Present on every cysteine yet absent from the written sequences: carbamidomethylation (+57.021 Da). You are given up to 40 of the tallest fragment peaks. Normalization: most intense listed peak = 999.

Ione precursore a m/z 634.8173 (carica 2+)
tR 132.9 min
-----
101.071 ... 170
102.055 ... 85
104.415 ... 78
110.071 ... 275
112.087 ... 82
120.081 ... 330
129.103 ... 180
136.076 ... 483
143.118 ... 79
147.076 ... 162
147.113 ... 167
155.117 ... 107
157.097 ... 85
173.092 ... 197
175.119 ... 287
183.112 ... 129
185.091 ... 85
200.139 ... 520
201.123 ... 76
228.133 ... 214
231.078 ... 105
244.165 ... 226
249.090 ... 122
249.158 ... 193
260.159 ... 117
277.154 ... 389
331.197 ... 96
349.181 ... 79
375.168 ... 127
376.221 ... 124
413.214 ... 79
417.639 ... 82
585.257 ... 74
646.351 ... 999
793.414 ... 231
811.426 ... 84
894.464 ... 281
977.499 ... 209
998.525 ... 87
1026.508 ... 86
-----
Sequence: NLM[Oxidation]TFPSISSR (confidence 0.99)
PTMs: oxidation on M3
Formula: C54H89N15O18S
Precursor error: -2.4 ppm
Bond coverage: 6 of 10
Protein match: Carbonic anhydrase (cah_1, A0ABR4RKQ0)
Protein's organism: Bordetella bronchiseptica
Observed mass: 1267.620 Da
Stretches of unproven order: N1-L2, P6-I8
Fragment ions:
175.119: y1
349.181: y3
646.351: y6
793.414: y7
894.464: y8
228.133: b2
375.168: b3
977.499: y9-CH4SO
200.139: a2
157.097: int PS-CO
183.112: int SI-H2O
185.091: int PS
201.123: int SI
231.078: int M[Oxidation]T-H2O
249.090: int M[Oxidation]T
112.087: R-NH3 immonium
120.081: F immonium

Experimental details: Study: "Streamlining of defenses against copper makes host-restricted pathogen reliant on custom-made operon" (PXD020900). In terms of species, the sample is from Bordetella bronchiseptica. Digest: trypsin. Note that the instrument was Q Exactive.